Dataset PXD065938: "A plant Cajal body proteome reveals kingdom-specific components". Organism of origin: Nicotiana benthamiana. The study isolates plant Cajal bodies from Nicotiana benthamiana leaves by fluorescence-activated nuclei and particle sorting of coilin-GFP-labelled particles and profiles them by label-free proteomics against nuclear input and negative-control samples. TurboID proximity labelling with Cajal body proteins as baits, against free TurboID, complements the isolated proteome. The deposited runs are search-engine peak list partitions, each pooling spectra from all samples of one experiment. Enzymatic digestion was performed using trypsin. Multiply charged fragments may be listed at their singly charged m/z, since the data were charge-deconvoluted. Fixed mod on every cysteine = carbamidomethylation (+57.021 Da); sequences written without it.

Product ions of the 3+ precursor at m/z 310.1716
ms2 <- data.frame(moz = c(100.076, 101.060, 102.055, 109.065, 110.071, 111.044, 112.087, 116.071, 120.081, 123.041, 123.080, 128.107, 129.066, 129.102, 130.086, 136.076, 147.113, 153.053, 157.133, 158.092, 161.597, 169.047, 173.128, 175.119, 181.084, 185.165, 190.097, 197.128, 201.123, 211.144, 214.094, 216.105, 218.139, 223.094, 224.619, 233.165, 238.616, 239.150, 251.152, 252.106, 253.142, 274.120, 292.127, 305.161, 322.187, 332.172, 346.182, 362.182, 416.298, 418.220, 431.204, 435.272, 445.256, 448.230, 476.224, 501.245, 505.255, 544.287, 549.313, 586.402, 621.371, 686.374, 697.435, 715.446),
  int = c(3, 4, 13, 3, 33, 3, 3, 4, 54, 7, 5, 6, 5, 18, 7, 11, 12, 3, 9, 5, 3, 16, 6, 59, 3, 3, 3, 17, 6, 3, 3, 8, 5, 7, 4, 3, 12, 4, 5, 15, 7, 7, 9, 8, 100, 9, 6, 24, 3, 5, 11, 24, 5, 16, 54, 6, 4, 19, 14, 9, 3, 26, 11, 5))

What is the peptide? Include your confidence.
EIHNLFR (firm, 99%)

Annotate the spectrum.
  102.055 a1
  110.071 imm(H)
  112.087 imm(R-NH3)
  120.081 imm(F)
  158.092 y1-NH3
  161.597 y2 2+
  175.119 y1
  218.139 y3 2+
  238.616 b4-H2O 2+
  251.152 int. IH
  305.161 y2-NH3
  322.187 y2
  362.182 b3-H2O
  435.272 y3
  476.224 b4-H2O
  549.313 y4
  686.374 y5

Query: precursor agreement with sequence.
m/z calculated: 310.1715. Resulting error: +0.3 ppm.

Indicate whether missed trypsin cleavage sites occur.
No missed sites.

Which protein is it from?
Uncharacterized protein LOC104216699 isoform X1 (LOC104216699, A0A1U7VAR0, Nicotiana sylvestris), residues 87 to 93; number of other genes with the same peptide: 1.